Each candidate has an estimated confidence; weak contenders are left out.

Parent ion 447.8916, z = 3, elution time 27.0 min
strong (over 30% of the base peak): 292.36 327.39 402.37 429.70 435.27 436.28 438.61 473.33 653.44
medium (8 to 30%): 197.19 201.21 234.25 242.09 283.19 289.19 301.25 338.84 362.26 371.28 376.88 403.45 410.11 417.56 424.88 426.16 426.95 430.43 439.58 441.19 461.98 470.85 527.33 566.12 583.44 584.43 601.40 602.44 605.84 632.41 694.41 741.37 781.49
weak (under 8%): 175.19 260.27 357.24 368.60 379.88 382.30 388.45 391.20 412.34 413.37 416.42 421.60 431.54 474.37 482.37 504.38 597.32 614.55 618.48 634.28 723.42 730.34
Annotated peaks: 175.19 [y(1)] | 289.19 [y(2)] | 301.25 [y(5)^2] | 362.26 [b(6)-H2O^2] | 371.28 [b(6)^2] | 382.30 [b(3)] | 402.37 [y(3)] | 403.45 [y(3) 13C] | 416.42 [y(7)^2] | 435.27 [b(7)^2] | 470.85 [b(8)^2] | 473.33 [y(4)] | 474.37 [y(4) 13C] | 527.33 [b(9)^2] | 601.40 [y(5)] | 602.44 [y(5) 13C] | 605.84 [y(10)^2] | 723.42 [b(6)-H2O] | 730.34 [y(6)] | 741.37 [b(6)]
Matches:
* MLHETEQALNR (prob. 0.99)
Modified residues: none
Theoretical neutral mass: 1340.6507 Da
Precursor error: +1.7 ppm
Explained intensity: 33%
Bond coverage: 9 of 10
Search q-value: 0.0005

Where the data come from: Sampled organism(s): Magallana gigas. Sample details: material: gill mitochondria. The sample was digested using trypsin. Note that fragmentation was by CID. Low-resolution MS/MS; allow 0.5 m/z on fragment masses.